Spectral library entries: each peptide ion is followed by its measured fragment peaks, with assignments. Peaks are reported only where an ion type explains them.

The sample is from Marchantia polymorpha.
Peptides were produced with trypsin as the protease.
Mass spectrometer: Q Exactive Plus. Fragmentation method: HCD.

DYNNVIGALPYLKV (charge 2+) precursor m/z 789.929
136.075 139 Y immonium
171.113 52 int IG
201.098 47 int NN-CO
214.118 48 int NV
229.094 188 int NN
242.186 165 int LK
246.180 332 y2
251.102 354 a2
261.122 154 int PY
278.113 64 int YN
279.097 155 b2
328.160 136 int NNV
359.263 98 y3
374.206 237 int LPY
375.129 67 b3-H2O
393.139 116 b3
479.189 58 a4
490.156 156 b4-NH3
507.181 329 b4
578.255 85 a5
589.223 156 b5-NH3
606.250 473 b5
619.380 861 y5
702.304 66 b6-NH3
719.330 42 b6
732.459 125 y6
803.496 84 y7
830.362 49 b8-NH3
847.396 46 b8
860.523 572 y8
960.464 41 b9
973.605 999 y9
1072.670 130 y10
1186.714 41 y11
Est. probability: 99%

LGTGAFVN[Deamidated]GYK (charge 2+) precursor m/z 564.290
120.081 347 F immonium
129.102 679 y1-H2O
130.086 263 y1-NH3
136.076 881 Y immonium
141.065 124 int GT-H2O
143.118 227 a2
147.113 588 y1
159.076 395 int GT
171.112 541 b2
212.103 193 int TGA-H2O
230.114 112 int TGA
272.163 119 b3
367.197 609 y3
382.207 193 b5-H2O
470.233 192 y9-H2O^2
482.223 440 y4
498.742 999 y10-H2O^2
555.284 319 parent-H2O^2
581.296 545 y5
728.362 865 y6
799.396 416 y7
800.387 125 b9-H2O
856.418 753 y8
957.467 294 y9
996.479 203 y10-H2O
1014.488 823 y10
Est. probability: 99%

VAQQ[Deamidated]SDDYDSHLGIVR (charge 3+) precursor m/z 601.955
101.071 613 Q immonium
136.075 562 Y immonium
143.118 999 a2
171.112 724 b2
175.118 512 y1
274.186 159 y2
347.720 164 y6^2
391.236 228 y7^2
444.291 679 y4
530.279 334 y9^2
557.376 385 y5
587.797 394 y10^2
645.306 208 y11^2
688.825 854 y12^2
694.431 144 y6
744.340 392 y13-H2O^2
753.343 205 y13^2
781.466 345 y7
808.367 326 y14-H2O^2
852.883 176 y15^2
896.488 285 y8
Est. probability: 90%
Also possible: VAQ[Deamidated]QSDDYDSHLGIVR, 10%